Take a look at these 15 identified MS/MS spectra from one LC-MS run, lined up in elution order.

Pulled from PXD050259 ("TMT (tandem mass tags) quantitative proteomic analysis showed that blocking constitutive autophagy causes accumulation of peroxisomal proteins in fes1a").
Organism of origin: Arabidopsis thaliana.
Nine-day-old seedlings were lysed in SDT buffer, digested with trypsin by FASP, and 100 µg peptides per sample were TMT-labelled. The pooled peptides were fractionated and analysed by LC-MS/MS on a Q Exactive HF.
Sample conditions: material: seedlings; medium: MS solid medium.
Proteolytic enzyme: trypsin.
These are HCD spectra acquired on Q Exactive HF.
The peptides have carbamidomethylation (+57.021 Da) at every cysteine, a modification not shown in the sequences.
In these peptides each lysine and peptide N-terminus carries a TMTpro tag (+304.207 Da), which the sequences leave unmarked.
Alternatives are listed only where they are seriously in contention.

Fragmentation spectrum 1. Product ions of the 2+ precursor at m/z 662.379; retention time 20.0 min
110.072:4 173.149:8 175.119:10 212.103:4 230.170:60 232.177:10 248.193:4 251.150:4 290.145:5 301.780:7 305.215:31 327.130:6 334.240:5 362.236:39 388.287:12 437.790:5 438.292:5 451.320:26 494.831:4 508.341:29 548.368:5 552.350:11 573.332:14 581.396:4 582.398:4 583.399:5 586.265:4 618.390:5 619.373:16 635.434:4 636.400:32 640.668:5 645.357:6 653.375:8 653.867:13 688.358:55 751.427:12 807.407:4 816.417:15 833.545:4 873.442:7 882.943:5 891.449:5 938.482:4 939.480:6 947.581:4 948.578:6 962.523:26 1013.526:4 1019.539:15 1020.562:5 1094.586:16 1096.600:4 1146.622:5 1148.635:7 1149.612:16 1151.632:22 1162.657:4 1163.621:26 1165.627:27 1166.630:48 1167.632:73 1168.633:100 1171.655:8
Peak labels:
whole tag 305.215
internal-PND 327.130
a1 334.240
b1 362.236
y1 451.320
y2 508.341
b3 573.332
y3-18 618.390
y3-17 619.373
y3 636.400
parent-18^2 653.375
parent-17^2 653.867
b4 688.358
y4 751.427
b5 816.417
b6 873.442
y6 962.523
Leading candidate: GPNDQGK [confident]
Precursor neutral mass: 1322.743 Da; Residues whose order the peaks leave open: P2-N3

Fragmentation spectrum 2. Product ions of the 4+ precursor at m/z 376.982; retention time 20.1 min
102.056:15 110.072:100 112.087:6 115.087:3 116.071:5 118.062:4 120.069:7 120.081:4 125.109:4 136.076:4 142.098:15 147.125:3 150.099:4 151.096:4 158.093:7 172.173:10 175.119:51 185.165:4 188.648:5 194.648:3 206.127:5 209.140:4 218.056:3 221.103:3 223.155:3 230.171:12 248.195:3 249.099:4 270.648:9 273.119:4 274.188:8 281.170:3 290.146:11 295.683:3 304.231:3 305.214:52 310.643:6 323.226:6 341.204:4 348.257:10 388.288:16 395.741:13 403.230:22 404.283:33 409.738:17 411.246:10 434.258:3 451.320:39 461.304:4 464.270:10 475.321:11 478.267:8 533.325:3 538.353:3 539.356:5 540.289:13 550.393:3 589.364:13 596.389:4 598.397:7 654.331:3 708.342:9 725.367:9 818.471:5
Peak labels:
immonium E 102.056
immonium H 110.072
immonium R-17 112.087
y1-17 158.093
y1 175.119
y3^2 206.127
y4^2 270.648
y2 274.188
whole tag 305.214
b1 404.283
y3 411.246
b2 533.325
y4 540.289
Leading candidate: VEKEHVR [confident]
Precursor neutral mass: 1503.899 Da; Residues whose order the peaks leave open: none
Probable second peptide in the scan: VANHLDR/3 at m/z 376.89, with y2 290.146, y3 403.230, b2 475.321, b3 589.364, y5 654.331, y6 725.367

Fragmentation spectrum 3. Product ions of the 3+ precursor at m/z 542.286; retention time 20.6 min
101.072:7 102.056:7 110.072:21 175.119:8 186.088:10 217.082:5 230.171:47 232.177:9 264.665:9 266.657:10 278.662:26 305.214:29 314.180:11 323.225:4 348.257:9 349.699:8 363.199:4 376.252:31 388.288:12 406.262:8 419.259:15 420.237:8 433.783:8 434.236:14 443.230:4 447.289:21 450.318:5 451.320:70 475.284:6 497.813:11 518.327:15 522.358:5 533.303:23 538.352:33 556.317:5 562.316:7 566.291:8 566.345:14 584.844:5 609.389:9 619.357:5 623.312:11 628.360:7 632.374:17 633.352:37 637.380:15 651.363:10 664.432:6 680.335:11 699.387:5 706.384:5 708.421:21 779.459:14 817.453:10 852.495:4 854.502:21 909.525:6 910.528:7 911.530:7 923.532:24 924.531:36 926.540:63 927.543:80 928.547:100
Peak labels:
immonium Q 101.072
y1 175.119
whole tag 305.214
y3 363.199
b1 406.262
y4 434.236
y5 533.303
b2 566.291
b3 623.312
y6 632.374
b4 680.335
y8 817.453
Leading candidate: TCGGQGQVVASTR [probable]
Precursor neutral mass: 1623.836 Da; Residues whose order the peaks leave open: G6-Q7, S11-T12

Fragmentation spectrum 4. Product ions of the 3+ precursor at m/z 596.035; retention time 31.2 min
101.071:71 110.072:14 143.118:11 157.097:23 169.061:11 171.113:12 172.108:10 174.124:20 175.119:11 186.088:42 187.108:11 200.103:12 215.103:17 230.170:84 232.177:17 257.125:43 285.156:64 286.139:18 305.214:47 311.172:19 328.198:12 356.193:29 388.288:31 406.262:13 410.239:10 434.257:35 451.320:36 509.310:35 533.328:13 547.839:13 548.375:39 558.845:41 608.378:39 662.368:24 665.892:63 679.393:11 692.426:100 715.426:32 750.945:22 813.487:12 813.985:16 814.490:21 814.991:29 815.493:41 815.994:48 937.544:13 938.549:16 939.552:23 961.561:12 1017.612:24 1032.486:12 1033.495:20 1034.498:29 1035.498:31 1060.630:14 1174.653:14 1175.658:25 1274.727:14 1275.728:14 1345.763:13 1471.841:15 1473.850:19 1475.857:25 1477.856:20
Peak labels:
whole tag 305.214
a1 406.262
b1 434.257
y1 451.320
b2 533.328
b4^2 547.839
b3 662.368
y4 692.426
Leading candidate: EVEKPGSK [probable]
Precursor neutral mass: 1785.083 Da; Residues whose order the peaks leave open: P5-S7

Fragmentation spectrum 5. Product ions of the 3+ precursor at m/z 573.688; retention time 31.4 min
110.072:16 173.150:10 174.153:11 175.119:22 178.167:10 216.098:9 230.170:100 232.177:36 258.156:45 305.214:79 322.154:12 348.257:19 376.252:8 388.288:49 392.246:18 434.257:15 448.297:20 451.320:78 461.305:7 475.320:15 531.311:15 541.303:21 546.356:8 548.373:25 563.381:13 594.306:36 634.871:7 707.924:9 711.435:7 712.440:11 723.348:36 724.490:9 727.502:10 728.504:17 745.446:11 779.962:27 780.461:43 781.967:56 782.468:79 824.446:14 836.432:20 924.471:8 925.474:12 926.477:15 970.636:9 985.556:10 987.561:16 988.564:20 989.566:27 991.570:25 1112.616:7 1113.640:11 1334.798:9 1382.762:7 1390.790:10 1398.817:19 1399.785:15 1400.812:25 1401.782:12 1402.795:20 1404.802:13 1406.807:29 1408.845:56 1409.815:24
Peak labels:
whole tag 305.214
b1 392.246
y1 451.320
y4^2 563.381
b3 594.306
b6^2 634.871
b4 723.348
b5 836.432
Leading candidate: SSDEIKK [probable]
Precursor neutral mass: 1718.042 Da; Residues whose order the peaks leave open: S2-D3

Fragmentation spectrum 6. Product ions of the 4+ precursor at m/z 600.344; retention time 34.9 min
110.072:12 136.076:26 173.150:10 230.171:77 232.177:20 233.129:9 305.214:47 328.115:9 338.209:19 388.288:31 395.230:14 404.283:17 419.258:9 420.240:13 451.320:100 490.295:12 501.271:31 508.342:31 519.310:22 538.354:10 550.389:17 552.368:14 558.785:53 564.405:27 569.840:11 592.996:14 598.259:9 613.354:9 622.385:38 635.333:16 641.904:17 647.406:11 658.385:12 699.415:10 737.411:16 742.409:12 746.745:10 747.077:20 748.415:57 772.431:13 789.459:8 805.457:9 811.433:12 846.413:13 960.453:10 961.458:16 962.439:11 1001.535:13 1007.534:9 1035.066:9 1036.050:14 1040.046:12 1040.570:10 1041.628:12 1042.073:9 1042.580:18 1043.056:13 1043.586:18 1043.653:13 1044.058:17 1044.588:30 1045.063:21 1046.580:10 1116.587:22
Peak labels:
whole tag 305.214
internal-PDD 328.115
b3^2 338.209
b4^2 395.230
b1 404.283
y1 451.320
b6^2 501.271
y2 508.342
b2 519.310
b7^2 558.785
b10^3 592.996
y3 622.385
y6^2 641.904
b3-17 658.385
y7^2 699.415
y4 737.411
y8-17^2 748.415
b4-17 772.431
b4 789.459
y9^2 805.457
b6 1001.535
Leading candidate: VDRNPDDIKDNGK [confident]
Precursor neutral mass: 2397.347 Da; Residues whose order the peaks leave open: P5-D6, I8-K9

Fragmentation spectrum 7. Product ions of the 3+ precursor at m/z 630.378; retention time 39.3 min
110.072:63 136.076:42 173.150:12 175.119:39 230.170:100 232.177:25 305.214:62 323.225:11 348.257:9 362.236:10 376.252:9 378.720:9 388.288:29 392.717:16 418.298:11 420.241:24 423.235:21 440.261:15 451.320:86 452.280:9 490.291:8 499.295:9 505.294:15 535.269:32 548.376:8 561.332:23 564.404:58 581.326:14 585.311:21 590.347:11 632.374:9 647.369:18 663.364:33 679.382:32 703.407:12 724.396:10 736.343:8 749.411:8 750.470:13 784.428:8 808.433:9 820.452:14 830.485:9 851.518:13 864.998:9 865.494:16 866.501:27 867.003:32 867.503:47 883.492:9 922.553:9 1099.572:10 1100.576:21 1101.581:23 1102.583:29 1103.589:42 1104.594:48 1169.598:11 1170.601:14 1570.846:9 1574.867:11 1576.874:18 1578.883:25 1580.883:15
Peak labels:
whole tag 305.214
b1 420.241
y1 451.320
b2 535.269
b5-18^2 561.332
y2 564.404
b7^2 663.364
y4 750.470
y5 851.518
y6 922.553
Leading candidate: DDKATADLK [confident]
Precursor neutral mass: 1888.112 Da; Residues whose order the peaks leave open: A6-D7

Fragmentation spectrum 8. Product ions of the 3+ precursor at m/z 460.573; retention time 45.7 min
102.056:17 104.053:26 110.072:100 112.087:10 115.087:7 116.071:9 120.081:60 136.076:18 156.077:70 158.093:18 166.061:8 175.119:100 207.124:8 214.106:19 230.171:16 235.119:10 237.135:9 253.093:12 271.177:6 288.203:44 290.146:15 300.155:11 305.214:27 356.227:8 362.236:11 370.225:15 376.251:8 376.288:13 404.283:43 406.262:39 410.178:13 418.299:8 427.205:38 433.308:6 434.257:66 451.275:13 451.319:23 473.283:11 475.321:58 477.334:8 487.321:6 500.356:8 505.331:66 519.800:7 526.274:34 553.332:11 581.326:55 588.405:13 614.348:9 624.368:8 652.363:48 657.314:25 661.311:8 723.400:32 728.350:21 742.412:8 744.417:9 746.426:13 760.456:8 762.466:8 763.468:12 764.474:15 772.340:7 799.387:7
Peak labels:
immonium E 102.056
immonium M 104.053
immonium H 110.072
immonium R-17 112.087
immonium F 120.081
y1-17 158.093
y1 175.119
y3^2 214.106
internal-VH 237.135
internal-HD 253.093
y2 290.146
whole tag 305.214
a1 406.262
y3-17 410.178
y3 427.205
b1 434.257
y4 526.274
a2 553.332
b2 581.326
a3 624.368
b3 652.363
y5 657.314
b4 723.400
y6 728.350
y7 799.387
Leading candidate: EFAAMVHDR [confident]
Precursor neutral mass: 1378.697 Da; Residues whose order the peaks leave open: none

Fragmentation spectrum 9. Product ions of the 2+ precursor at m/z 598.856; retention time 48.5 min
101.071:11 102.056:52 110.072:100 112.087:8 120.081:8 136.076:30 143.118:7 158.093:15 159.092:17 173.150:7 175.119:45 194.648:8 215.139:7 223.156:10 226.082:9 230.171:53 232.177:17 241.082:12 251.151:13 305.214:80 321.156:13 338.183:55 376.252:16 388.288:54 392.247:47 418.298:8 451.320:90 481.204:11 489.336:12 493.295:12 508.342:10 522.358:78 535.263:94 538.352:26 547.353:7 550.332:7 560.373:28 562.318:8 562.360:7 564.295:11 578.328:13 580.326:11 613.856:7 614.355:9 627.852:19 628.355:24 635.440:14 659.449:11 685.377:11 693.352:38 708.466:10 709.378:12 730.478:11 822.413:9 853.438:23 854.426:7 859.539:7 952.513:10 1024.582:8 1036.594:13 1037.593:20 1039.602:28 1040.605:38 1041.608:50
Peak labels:
immonium E 102.056
immonium R-17 112.087
immonium Y 136.076
y1-17 158.093
y1 175.119
whole tag 305.214
y2-17 321.156
y2 338.183
b1 376.252
b2 489.336
b3 560.373
b5 730.478
Leading candidate: ALAVAEYR [probable]
Precursor neutral mass: 1195.697 Da; Residues whose order the peaks leave open: V4-A5

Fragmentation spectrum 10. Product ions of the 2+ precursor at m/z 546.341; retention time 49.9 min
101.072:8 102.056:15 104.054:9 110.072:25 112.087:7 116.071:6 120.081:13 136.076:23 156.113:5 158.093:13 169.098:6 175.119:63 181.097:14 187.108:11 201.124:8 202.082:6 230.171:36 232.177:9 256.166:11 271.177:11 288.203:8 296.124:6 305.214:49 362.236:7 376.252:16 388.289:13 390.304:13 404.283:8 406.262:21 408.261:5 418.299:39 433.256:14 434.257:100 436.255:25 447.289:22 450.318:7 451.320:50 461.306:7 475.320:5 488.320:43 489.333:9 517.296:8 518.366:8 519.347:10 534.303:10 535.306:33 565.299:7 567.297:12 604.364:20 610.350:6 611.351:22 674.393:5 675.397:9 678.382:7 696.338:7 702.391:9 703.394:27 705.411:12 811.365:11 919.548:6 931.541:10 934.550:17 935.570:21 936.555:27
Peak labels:
immonium R-17 112.087
y1-17 158.093
y1 175.119
y2-17 271.177
y2 288.203
whole tag 305.214
a1 390.304
b1 418.299
y4 488.320
b2 489.333
b3 604.364
b4 705.411
Leading candidate: LADTVIR [probable]
Precursor neutral mass: 1090.667 Da; Residues whose order the peaks leave open: none

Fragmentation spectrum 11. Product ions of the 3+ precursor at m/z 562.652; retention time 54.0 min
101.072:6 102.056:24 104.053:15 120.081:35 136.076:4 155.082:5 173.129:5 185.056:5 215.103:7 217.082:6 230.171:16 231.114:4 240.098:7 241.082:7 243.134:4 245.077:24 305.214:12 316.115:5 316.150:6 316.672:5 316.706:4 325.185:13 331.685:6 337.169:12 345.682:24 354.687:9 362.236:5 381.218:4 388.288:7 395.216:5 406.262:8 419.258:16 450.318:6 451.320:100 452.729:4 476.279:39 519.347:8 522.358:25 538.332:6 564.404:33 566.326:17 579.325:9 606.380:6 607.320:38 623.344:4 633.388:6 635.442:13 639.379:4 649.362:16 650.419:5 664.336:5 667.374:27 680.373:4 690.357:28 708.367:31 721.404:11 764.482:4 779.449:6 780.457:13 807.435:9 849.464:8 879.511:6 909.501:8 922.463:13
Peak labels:
immonium E 102.056
immonium M 104.053
internal-VD 215.103
internal-DE-28 217.082
internal-DE 245.077
whole tag 305.214
internal-DEA 316.115
internal-TVD 316.150
b1 362.236
y1 451.320
b2 476.279
y2 564.404
a3 579.325
b3 607.320
y3 635.442
a4 680.373
b4-18 690.357
b4 708.367
y4 764.482
b5 807.435
y5 879.511
b6 922.463
Leading candidate: GNMTVDEALK [confident]
Precursor neutral mass: 1684.934 Da; Residues whose order the peaks leave open: none

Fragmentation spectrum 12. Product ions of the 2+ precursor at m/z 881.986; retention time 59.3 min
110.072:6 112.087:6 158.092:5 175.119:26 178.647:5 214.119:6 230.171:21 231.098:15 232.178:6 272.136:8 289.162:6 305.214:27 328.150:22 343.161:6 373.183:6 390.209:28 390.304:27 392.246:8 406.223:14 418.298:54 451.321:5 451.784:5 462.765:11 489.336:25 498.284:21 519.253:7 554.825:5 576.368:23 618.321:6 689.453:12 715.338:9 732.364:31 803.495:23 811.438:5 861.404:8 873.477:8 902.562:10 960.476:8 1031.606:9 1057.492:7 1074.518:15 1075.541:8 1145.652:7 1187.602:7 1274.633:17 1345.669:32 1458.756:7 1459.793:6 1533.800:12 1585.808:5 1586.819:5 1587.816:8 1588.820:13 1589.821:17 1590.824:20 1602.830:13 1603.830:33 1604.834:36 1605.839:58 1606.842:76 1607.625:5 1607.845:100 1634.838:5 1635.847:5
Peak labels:
immonium R-17 112.087
y1-17 158.092
y1 175.119
internal-NV 214.119
internal-ET 231.098
y2-17 272.136
y2 289.162
whole tag 305.214
internal-NVE 343.161
y3-17 373.183
y3 390.209
a1 390.304
b1 418.298
b2 489.336
y4 519.253
b3 576.368
y5 618.321
b4 689.453
y6-17 715.338
y6 732.364
b5 803.495
y7 861.404
parent-17^2 873.477
b6 902.562
y8 960.476
b7 1031.606
y9-17 1057.492
y9 1074.518
b8 1145.652
y10 1187.602
y11 1274.633
y12 1345.669
Leading candidate: LASINVENVETNR [confident]
Precursor neutral mass: 1761.957 Da; Residues whose order the peaks leave open: none

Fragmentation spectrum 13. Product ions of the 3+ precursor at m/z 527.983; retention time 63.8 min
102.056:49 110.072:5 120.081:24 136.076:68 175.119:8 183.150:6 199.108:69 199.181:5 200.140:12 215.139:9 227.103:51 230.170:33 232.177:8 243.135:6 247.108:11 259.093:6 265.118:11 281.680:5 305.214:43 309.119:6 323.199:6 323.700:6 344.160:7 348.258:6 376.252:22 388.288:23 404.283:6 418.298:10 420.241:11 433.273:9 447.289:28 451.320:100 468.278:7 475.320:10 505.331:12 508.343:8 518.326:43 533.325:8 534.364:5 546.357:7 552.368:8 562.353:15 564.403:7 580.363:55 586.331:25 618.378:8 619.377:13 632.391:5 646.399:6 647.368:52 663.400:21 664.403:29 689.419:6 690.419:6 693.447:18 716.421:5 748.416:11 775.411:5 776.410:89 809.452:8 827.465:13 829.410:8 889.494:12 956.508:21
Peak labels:
immonium E 102.056
y2-18^2 281.680
whole tag 305.214
a1 348.258
b1 376.252
b2 447.289
y1 451.320
b3 518.326
y2-18 562.353
y2 580.363
a4 619.377
b4 647.368
y3 693.447
a5 748.416
b5 776.410
b6 889.494
Leading candidate: AAAEELLEK [confident]
Precursor neutral mass: 1580.927 Da; Residues whose order the peaks leave open: none

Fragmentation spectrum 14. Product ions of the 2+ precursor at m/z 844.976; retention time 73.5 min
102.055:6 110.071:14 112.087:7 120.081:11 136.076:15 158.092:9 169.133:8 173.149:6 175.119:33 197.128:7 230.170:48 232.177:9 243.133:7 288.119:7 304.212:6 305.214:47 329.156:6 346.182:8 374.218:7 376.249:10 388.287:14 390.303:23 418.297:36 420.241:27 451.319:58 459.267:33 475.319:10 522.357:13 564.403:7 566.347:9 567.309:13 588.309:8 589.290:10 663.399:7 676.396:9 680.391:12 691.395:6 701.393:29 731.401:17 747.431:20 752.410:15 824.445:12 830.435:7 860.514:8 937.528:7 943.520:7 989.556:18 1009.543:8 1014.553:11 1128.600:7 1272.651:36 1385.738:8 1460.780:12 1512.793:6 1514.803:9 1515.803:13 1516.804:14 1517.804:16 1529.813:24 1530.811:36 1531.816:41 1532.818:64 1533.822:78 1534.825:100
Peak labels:
immonium E 102.055
immonium F 120.081
whole tag 305.214
b1 420.241
y1 451.319
y2 566.347
b2 567.309
b3 680.391
y4 752.410
b5 824.445
b6 937.528
y7 1009.543
Leading candidate: DFLSGIGEDK [probable]
Precursor neutral mass: 1687.937 Da; Residues whose order the peaks leave open: S4-G5, G7-E8

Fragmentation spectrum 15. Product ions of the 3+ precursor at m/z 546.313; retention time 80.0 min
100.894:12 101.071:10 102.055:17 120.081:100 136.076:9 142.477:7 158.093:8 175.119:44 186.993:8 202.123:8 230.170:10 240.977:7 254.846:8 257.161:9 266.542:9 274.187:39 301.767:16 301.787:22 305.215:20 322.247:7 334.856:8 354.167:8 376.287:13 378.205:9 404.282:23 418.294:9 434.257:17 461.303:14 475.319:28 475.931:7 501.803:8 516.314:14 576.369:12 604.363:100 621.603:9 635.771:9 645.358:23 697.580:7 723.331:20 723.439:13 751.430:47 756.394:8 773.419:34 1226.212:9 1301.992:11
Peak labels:
immonium Q 101.071
immonium E 102.055
immonium F 120.081
y1-17 158.093
y1 175.119
y2-17 257.161
y2 274.187
whole tag 305.215
a1 376.287
y6-18^2 378.205
b1 404.282
b2 475.319
y4 516.314
a3 576.369
b3 604.363
y5 645.358
a4 723.439
b4 751.430
y6-17 756.394
y6 773.419
Leading candidate: VAEFLQELEVR [confident]
Precursor neutral mass: 1635.917 Da; Residues whose order the peaks leave open: L8-E9